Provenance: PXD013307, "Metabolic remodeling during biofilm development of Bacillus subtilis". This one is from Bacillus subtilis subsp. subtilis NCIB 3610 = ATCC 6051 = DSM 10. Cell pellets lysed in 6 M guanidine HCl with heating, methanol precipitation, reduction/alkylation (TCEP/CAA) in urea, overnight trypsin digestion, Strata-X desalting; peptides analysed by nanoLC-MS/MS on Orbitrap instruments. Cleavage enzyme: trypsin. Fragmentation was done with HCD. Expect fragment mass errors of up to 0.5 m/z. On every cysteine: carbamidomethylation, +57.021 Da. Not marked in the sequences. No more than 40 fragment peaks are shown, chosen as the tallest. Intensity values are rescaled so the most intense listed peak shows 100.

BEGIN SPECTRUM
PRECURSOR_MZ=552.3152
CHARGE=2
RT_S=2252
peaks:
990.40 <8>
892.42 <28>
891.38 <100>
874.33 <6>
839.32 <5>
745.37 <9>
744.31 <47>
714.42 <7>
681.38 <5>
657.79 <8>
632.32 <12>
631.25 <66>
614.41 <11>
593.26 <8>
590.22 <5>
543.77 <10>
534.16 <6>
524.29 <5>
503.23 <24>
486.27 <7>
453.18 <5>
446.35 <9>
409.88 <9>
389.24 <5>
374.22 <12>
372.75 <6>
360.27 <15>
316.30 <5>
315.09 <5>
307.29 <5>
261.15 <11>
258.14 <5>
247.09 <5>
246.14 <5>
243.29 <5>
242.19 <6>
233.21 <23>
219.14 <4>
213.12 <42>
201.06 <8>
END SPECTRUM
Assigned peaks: 246.14 is y2 +AR, 374.22 is y3 +Q, 503.23 is y4 +E, 631.25 is y5 +Q, 744.31 is y6 +L, 372.75 is y6²⁺, 891.38 is y7 +F, 446.35 is y7²⁺, 990.40 is y8 +V, 213.12 is b2 +LV, 360.27 is b3 +F, 486.27 is y4-NH3, 874.33 is y7-NH3, 632.32 is y5 iso1, 745.37 is y6 iso1, 892.42 is y7 iso1
Proposed sequence: LVFLQEQAR (prob. 99%)
Modifications: none
Theoretical neutral mass: 1102.6135 Da
Mass error: +2.1 ppm
Explained intensity: 70%
Backbone bonds with an ion: 7 of 8
From protein: Dynamin-like protein A (dynA, P54159)
Order taken from the database: A8-R9